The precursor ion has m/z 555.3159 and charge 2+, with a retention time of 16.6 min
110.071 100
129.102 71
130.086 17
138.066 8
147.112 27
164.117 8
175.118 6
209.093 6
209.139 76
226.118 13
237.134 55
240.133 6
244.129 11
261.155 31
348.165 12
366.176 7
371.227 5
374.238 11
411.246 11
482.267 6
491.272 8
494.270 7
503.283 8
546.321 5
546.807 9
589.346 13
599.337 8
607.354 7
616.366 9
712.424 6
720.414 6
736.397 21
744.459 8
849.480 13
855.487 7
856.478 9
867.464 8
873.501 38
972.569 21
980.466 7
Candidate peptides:
1. HVEKLEINK, secure, 99%
PTMs: none; Calculated monoisotopic mass: 1108.6241 Da; Precursor error: -6.1 ppm; Matched intensity: 86%; Bond coverage: 8 of 8
Annotated peaks:
m/z 110.071: immonium H
m/z 129.102: y1-H2O
m/z 130.086: y1-NH3
m/z 147.112: y1
m/z 209.139: a2
m/z 237.134: b2
m/z 244.129: y2-NH3
m/z 261.155: y2
m/z 348.165: b3-H2O
m/z 366.176: b3
m/z 371.227: int EKL
m/z 374.238: y3
m/z 482.267: b8^2
m/z 494.270: b4
m/z 503.283: y4
m/z 546.807: p-NH3^2
m/z 589.346: b5-H2O
m/z 599.337: y5-NH3
m/z 607.354: b5
m/z 616.366: y5
m/z 736.397: b6
m/z 744.459: y6
m/z 849.480: b7
m/z 855.487: y7-H2O
m/z 856.478: y7-NH3
m/z 873.501: y7
m/z 972.569: y8

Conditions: Peptides were generated by digestion with trypsin. Fragmentation was carried out by HCD, with Orbitrap Exploris 480 as the instrument.